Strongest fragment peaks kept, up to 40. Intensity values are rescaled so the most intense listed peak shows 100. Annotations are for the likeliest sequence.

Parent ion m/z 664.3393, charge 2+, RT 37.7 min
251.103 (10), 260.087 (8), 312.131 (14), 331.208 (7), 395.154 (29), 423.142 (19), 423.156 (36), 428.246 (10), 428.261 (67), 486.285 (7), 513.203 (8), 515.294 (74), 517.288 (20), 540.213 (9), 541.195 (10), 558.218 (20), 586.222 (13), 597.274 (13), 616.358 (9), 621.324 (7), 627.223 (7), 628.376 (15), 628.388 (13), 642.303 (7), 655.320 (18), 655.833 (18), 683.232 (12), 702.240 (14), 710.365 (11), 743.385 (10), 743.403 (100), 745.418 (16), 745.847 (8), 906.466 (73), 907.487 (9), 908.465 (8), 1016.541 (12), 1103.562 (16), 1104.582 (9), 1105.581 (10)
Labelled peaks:
ion	m/z
y8	1016.541
y9	1103.562
b3	312.131
b5	597.274
b6	710.365
precursor-H2O 2+	655.320
precursor-NH3 2+	655.833
Suggested sequence: SHSWVLLDENK - 90%
Modified residues: none
Calculated monoisotopic mass: 1326.6568 Da
Matched intensity: 13%
Bonds covered: 4 of 10
Protein: glycogen phosphorylase (NEF87_001504, A0ABY6HNY2)
Order not shown by the fragments: S1-H2, W4-V5, L7-K11

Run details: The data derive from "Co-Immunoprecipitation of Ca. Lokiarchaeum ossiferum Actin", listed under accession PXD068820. In terms of species, the sample is from Candidatus Lokiarchaeum ossiferum. The study asks which proteins interact with the archaeal actin homologue (Lokiactin) in the Asgard archaeon Candidatus Lokiarchaeum ossiferum, as part of work on actin-dependent protrusion dynamics and crawling motility. Formaldehyde-crosslinked enrichment cultures were lysed, and Lokiactin complexes were immunoprecipitated with an anti-Lokiactin antibody, with IgG beads as the negative control, in replicate pull-downs. The protease used was trypsin. The experiment used timsTOF HT as its mass spectrometer.